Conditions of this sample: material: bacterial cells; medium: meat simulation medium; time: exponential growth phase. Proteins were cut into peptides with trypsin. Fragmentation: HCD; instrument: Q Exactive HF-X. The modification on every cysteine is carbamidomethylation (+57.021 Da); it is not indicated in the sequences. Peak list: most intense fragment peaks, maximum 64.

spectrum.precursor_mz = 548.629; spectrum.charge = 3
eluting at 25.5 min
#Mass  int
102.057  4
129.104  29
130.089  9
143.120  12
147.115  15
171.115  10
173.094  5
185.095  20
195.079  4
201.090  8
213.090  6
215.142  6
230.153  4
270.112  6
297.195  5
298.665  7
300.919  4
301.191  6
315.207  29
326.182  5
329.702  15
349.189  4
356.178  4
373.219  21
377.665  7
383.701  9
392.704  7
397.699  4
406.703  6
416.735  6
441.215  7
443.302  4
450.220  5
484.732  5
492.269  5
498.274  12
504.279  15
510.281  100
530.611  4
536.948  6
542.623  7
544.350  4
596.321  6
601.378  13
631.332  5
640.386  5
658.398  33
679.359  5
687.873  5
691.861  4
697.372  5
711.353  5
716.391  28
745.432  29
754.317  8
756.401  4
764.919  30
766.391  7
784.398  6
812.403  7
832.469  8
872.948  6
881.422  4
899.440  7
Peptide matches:
1. DPGIRGDTSSGGTKPAK [fairly high, 90%]
Modified residues: none
Chemical formula: C67H114N22O26
Intensity explained: 80%
Bond coverage: 14 of 16
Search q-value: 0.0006
Protein match: Elongation factor P (efp, A0A2R8A278)
Protein positions: 137-153
Organism: Carnobacterium divergens
Precursor neutral mass: 1642.865 Da
Cleavage: one end was not made by the enzyme
Order taken from the database: R5-G6, P15-A16
Ions assigned: 147.115 -> y1 | 315.207 -> y3 | 443.302 -> y4 | 544.350 -> y5 | 601.378 -> y6 | 301.191 -> y6++ | 658.398 -> y7 | 329.702 -> y7++ | 745.432 -> y8 | 373.219 -> y8++ | 832.469 -> y9 | 416.735 -> y9++ | 631.332 -> y13++ | 687.873 -> y14++ | 716.391 -> y15++ | 764.919 -> y16++ | 510.281 -> y16+++ | 213.090 -> b2 | 270.112 -> b3 | 596.321 -> b6 | 298.665 -> b6++ | 711.353 -> b7 | 356.178 -> b7++ | 812.403 -> b8 | 406.703 -> b8++ | 899.440 -> b9 | 450.220 -> b9++ | 129.104 -> y1-H2O | 130.089 -> y1-NH3 | 297.195 -> y3-H2O | 640.386 -> y7-H2O | 679.359 -> y14-NH3++ | 756.401 -> y16-NH3++ | 195.079 -> b2-H2O | 397.699 -> b8-H2O++ | 881.422 -> b9-H2O | 441.215 -> b9-H2O++ | 484.732 -> b10-H2O++ | 185.095 -> a2 | 542.623 -> parent-H2O+++ | 143.120 -> internal GI-CO | 171.115 -> internal GI | 230.153 -> internal TK